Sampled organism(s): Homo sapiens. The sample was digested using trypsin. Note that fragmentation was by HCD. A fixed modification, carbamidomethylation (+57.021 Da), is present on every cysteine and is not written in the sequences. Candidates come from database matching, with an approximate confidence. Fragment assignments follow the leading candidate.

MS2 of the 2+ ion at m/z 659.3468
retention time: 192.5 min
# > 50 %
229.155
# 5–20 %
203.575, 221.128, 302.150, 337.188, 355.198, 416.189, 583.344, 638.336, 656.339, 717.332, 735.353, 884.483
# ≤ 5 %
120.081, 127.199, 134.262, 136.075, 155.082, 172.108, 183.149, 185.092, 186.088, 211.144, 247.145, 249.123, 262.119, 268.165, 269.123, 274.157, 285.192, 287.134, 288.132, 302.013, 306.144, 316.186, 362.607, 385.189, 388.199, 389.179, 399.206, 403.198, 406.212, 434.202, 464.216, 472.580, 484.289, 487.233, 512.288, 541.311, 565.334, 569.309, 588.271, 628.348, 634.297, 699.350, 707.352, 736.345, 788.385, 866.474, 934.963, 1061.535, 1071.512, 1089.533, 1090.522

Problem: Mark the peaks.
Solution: 229.16 = y(2)+ +PL | 316.19 = y(3)+ +S | 583.34 = y(6)+ +PLG | 884.48 = y(9)+ +PGF | 249.12 = b(2)+ +TF | 306.14 = b(3)+ +G | 434.20 = b(5)+ +GA | 588.27 = b(7)+ +PG | 735.35 = b(8)+ +F | 1089.53 = b(12)+ | 211.14 = y(2)-H2O+ | 355.20 = y(4)-H2O+ | 565.33 = y(6)-H2O+ | 866.47 = y(9)-H2O+ | 288.13 = b(3)-H2O+ | 416.19 = b(5)-H2O+ | 717.33 = b(8)-H2O+ | 1071.51 = b(12)-H2O+ | 221.13 = a(2)+ | 707.35 = a(8)+ | 1061.54 = a(12)+ | 155.08 = internal-PG | 185.09 = internal-SP | 186.09 = internal-GGA | 262.12 = internal-FGG | 268.17 = internal-PLG | 302.15 = internal-PGF | 512.29 = internal-PGFPL | 569.31 = internal-PGFPLG | 120.08 = F immonium

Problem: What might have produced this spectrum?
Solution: {"TFGGAPGFPLGSPL": "99%"}